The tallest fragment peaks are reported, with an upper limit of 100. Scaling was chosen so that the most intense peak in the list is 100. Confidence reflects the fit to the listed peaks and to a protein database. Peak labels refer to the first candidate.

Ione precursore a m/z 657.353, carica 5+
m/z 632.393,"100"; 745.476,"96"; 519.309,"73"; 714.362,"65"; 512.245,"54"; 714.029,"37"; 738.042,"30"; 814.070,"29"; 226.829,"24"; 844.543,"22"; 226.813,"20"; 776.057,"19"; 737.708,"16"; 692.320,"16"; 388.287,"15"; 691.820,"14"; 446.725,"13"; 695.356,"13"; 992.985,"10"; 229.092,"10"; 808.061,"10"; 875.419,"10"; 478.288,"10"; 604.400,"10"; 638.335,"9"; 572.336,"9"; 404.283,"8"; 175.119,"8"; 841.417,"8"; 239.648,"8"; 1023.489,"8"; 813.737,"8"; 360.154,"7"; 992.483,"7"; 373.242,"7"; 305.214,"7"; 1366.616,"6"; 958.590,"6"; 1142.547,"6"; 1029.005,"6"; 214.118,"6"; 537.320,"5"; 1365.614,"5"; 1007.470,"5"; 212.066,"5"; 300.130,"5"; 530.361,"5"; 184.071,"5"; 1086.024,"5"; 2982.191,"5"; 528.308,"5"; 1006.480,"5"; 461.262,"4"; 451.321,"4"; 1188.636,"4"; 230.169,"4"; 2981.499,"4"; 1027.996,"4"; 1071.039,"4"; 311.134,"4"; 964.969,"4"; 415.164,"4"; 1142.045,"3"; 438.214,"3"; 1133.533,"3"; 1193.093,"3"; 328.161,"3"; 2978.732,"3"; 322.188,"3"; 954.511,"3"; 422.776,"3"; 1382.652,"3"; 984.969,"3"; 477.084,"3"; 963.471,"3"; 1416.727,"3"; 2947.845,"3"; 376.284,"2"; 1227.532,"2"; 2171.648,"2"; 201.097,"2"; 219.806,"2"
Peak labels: 632.393 (b3), 745.476 (b4), 519.309 (b2), 714.362 (y17^3 13C), 512.245 (y8^2), 714.029 (y17^3), 738.042 (y18^3 13C), 844.543 (b5), 737.708 (y18^3), 692.320 (y11^2 13C), 691.820 (y11^2), 446.725 (y7^2), 229.092 (int. NN), 875.419 (y7-17), 478.288 (y3), 604.400 (a3), 404.283 (b1), 175.119 (y1), 239.648 (y3^2), 1023.489 (y8), 813.737 (y20^3), 360.154 (int. PFD), 305.214 (tag ion), 1366.616 (y11-17 13C), 958.590 (b6), 214.118 (int. VN), 1365.614 (y11-17), 300.130 (int. NNA), 530.361 (int. PK[TMTpro]), 461.262 (y3-17), 415.164 (int. PMAD), 438.214 (y7-17^2), 328.161 (int. VNN), 376.284 (a1), 201.097 (int. NN-28)
Putative peptide: [TMTpro]-VDILVNNAGGGGPK[TMTpro]PFDMPMADFRR
Estimated probability: 0.99
Other contenders: none
PTMs: a TMTpro tag on the N-terminus and a TMTpro tag on K14
Theoretical neutral mass: 3281.7299 Da
Share of listed intensity explained: 69%
Bonds covered: 13 of 24
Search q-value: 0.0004
Measured neutral mass: 3281.729 Da
Residues the ladder does not order: G9-K14, P15-D17, P19-D22, F23-R24

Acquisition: Protein cleavage by trypsin. Note that the instrument was Orbitrap Fusion Lumos.